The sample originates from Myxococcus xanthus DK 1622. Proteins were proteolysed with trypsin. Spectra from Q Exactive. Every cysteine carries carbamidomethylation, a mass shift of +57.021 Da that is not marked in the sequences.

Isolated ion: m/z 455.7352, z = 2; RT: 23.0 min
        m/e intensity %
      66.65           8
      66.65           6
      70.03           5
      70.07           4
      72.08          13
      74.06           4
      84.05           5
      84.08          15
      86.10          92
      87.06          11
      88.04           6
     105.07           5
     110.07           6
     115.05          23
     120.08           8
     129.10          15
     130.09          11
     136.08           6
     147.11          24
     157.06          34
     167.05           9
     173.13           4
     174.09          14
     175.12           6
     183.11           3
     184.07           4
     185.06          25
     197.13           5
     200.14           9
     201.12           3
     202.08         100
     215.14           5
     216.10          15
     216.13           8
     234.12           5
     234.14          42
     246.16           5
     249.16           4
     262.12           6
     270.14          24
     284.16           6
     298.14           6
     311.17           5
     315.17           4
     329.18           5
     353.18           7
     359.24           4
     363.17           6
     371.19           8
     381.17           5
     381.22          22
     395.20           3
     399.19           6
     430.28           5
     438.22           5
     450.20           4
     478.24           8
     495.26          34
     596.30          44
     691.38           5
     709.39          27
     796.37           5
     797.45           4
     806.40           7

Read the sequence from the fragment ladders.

At charge 2+, a precursor m/z of 455.7352 gives a neutral mass of 909.456 Da.

y ladder, read from the C-terminal end, beginning with water plus a proton (19.018):
y1 147.11: +128.09 = K
y2 234.14: +87.03 = S
y3 381.22: +147.08 = F
y4 495.26: +114.04 = N
y5 596.30: +101.04 = T
y6 709.39: +113.09 = L/I
Whole peptide (MH+) minus the last y ion: 201.07 = a gap, perhaps N + S

b ladder, read from the N-terminal end, beginning with a proton (1.007):
b2 202.08: +201.07 = a gap, perhaps N + S
b3 315.17: +113.09 = L/I

Putting the steps together: [201.07 Da]LTNFSK. This is not a full sequence. Mass does not tell L from I, so L stands for either.

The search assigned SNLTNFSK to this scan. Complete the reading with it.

201.07 = SN (calculated 201.075)
The whole peptide comes to 909.456 Da, against 909.456 measured.

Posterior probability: 99%
Assigned peaks:
immonium T 74.06
immonium K-NH3 84.08
immonium L/I 86.10
immonium N 87.06
immonium F 120.08
y(1)-H2O 129.10
y(1)-NH3 130.09
y(1) 147.11
a(2) 174.09
b(2)-H2O 184.07
b(2)-NH3 185.06
internal LT-H2O 197.13
b(2) 202.08
internal LT 215.14
internal TN 216.10
y(2)-H2O 216.13
internal NF-CO 234.12
y(2) 234.14
internal NF 262.12
b(3)-NH3 298.14
internal NLT-H2O 311.17
b(3) 315.17
internal NLT 329.18
internal TNF 363.17
y(3) 381.22
b(4)-NH3 399.19
internal TNFS 450.20
y(4) 495.26
y(5) 596.30
y(6)-H2O 691.38
y(6) 709.39
y(7)-NH3 806.40